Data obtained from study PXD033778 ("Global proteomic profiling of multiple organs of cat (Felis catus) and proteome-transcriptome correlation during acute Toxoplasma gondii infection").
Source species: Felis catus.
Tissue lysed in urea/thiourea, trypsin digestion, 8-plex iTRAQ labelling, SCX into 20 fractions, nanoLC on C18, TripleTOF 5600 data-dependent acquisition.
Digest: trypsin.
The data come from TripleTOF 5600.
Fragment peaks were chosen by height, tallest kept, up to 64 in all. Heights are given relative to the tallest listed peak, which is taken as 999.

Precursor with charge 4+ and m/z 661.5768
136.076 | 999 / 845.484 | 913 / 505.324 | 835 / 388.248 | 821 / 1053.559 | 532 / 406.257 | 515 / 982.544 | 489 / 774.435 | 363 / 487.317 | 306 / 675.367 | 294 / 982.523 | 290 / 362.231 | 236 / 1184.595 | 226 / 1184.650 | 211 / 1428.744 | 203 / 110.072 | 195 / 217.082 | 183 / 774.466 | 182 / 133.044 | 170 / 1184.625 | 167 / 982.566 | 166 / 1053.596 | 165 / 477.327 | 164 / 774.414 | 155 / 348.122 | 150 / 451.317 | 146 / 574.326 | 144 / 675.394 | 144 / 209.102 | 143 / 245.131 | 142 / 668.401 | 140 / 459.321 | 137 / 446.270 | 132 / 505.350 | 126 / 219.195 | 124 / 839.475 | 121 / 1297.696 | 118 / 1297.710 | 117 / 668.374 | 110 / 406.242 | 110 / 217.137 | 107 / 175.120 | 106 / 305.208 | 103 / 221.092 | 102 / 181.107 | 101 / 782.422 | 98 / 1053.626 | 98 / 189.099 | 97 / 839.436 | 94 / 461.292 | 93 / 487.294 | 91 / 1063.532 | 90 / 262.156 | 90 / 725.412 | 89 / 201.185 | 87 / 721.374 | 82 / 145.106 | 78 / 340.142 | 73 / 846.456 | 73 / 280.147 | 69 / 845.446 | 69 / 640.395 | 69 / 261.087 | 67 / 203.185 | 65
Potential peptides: {"[+304.2054]-TVYGGGC[+57.0215]SEMLMAHAVTQLASR": "99%"}
Modified residues: an iTRAQ 8-plex tag on the N-terminus and carbamidomethylation on C7
Elemental formula: C104[13C]7H183N32[15N]O35S3
Mass error: -5.3 ppm
Intensity explained: 60%
Backbone bonds with an ion: 17 of 21
Protein: T-complex protein 1 subunit beta (CCT2, A0ABI7WXP9)
Position in protein: 406-427
Species: Felis catus
Residues the ladder does not order: G6-E9, L19-A20
Ions assigned: 110.072 immonium H, 133.044 immonium C(cam), 136.076 immonium Y, 175.120 y1, 181.107 internal-AH-CO, 209.102 internal-AH, 217.082 internal-SE, 217.137 internal-ML-CO, 221.092 internal-YG, 245.131 internal-ML, 262.156 y2, 340.142 internal-MAH, 348.122 internal-SEM, 406.257 b1, 446.270 y4, 477.327 a2, 487.317 b2-H2O, 505.324 b2, 574.326 y5, 640.395 a3, 668.401 b3, 675.367 y6, 725.412 b4, 774.435 y7, 782.422 b5, 845.484 y8, 982.544 y9, 1053.596 y10, 1184.625 y11, 1297.710 y12, 1428.744 y13